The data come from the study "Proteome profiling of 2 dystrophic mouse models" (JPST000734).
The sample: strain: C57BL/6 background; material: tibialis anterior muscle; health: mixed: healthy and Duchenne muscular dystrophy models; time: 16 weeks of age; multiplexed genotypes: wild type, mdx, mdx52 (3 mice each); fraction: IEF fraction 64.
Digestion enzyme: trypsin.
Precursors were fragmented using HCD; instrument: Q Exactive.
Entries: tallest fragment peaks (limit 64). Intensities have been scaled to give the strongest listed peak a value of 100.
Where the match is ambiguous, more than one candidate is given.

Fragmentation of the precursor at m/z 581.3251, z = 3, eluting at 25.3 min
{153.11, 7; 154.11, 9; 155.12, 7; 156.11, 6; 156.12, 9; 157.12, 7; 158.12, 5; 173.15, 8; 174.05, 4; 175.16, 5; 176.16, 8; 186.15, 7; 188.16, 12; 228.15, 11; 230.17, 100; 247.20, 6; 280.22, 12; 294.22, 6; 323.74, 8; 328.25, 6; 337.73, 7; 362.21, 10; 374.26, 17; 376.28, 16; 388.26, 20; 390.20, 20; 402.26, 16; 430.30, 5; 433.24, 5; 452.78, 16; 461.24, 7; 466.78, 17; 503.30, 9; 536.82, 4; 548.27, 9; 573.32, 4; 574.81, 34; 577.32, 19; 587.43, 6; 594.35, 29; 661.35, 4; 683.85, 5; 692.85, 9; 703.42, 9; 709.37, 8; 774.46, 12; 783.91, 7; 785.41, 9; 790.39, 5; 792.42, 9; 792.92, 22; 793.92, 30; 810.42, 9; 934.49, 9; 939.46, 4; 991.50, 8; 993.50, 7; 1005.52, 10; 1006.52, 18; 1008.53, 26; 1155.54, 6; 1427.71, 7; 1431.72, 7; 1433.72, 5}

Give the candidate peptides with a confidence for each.
1) [+229.1629]-K[+229.1629]SEETDW[+31.9898]K[+229.1629] [90%]

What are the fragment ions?
230.17: cleaved tag; 574.81: b6++; 594.35: y2; 577.32: y2-NH3; 466.78: b4++; 402.26: b3++; 376.28: y1; 810.42: y4; 709.37: y3; 337.73: b2++; 587.43: b1; 294.22: b1++; 1155.54: y7; 683.85: b7++; 939.46: y5

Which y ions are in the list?
y1, y2, y3, y4, y5 and y7.